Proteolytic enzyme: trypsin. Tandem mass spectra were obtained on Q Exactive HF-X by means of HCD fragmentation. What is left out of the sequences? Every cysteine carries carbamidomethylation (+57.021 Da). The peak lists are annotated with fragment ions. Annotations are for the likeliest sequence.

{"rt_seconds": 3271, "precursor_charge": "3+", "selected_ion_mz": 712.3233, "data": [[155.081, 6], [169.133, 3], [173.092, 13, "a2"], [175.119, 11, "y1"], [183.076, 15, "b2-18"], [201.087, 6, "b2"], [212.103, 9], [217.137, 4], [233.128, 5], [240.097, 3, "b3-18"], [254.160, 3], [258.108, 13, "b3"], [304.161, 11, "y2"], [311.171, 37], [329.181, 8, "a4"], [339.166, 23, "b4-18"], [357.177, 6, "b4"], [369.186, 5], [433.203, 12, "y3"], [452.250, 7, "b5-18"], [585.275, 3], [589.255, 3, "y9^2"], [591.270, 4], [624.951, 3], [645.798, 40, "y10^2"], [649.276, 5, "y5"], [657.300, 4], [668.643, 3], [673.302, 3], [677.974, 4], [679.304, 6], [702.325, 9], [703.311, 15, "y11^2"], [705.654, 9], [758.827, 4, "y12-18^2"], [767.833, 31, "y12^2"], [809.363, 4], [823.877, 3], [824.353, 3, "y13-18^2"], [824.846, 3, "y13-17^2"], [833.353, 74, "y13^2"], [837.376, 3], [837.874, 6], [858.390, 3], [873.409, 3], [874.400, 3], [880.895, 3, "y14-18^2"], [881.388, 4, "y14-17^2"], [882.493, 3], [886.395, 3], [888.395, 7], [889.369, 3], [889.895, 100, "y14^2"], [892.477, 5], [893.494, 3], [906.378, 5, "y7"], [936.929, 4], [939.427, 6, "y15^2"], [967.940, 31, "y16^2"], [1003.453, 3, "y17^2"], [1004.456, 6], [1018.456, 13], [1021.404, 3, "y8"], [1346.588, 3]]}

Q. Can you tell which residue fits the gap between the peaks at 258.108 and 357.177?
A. Gap 99.069: valine (V), residue mass 99.068.

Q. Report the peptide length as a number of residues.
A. Length: 18 residues.

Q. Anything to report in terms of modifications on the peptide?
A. No, nothing to report.

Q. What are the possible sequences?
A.
1. EAGVLMEDLRDQETDEER	99%

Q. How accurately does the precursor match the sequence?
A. Theory gives m/z 712.3234; the error is then -0.2 ppm.

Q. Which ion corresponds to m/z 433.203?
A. Identity of m/z 433.203: y3 - the last 3 residues (EER), charge 1+.

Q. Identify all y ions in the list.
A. y1, y2, y3, y5, y7, y8, y9, y10, y11, y12, y13, y14, y15, y16 and y17.

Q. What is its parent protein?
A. Cytochrome b-c1 complex subunit Rieske, mitochondrial (QCR, D7FK16), residues 164 to 181.